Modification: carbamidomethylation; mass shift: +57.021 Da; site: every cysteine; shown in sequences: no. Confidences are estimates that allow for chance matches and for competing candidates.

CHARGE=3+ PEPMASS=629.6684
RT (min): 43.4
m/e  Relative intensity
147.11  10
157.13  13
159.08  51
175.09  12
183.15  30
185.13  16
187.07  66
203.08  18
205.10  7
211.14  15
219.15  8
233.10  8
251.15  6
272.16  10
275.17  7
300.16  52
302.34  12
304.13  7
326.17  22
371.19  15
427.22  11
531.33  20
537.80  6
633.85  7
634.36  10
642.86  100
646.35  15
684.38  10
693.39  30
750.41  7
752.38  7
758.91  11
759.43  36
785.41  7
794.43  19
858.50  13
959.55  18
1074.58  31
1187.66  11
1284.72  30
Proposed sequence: DALAMTPIDTVLDKQQK
Confidence in the match: 99%
Molecular formula: C81H139N21O28S
Bond coverage: 14 of 16
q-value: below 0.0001
Protein: pyruvate dehydrogenase (NADP(+)) (QR46_1528, A0A132NWP1)
Location: 800-816
Neutral mass: 1885.983 Da
Order not fixed by the main ion series: D1-A2, K14-Q15
Identified fragments: y1 at 147.11; y2 at 275.17; y4 at 531.33; y5 at 646.35; y6 at 759.43; y7 at 858.50; y8 at 959.55; y9 at 1074.58; y9²⁺ at 537.80; y10 at 1187.66; y11 at 1284.72; y11²⁺ at 642.86; y12²⁺ at 693.39; y13²⁺ at 758.91; y14²⁺ at 794.43; b2 at 187.07; b3 at 300.16; b4 at 371.19; y11-H2O²⁺ at 633.85; y11-NH3²⁺ at 634.36; y12-H2O²⁺ at 684.38; y14-H2O²⁺ at 785.41; a2 at 159.08; a3 at 272.16; int(AL-CO) at 157.13; int(AM-CO) at 175.09; int(PI-CO) at 183.15; int(AL) at 185.13; int(AM) at 203.08; int(MT-CO) at 205.10; int(PI) at 211.14; int(MT) at 233.10; int(AMT) at 304.13; int(PID) at 326.17; int(TPID) at 427.22

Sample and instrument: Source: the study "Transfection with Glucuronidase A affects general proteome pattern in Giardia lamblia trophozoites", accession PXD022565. Organism: Giardia duodenalis assemblage B. The study tests how stable transfection with a plasmid expressing a foreign gene (E. coli glucuronidase A, GusA, with a puromycin resistance marker) changes the whole proteome of Giardia lamblia WBC6 trophozoites. Untransfected and GusA-transfected trophozoites were compared by label-free shotgun proteomics with three biological replicates each and three repeat injections. Sample conditions: strain: WBC6; material: trophozoites; genotype: wild type (untransfected); medium: modified TYI-S-33. The enzyme used for digestion was trypsin. Acquisition: HCD on Q Exactive HF.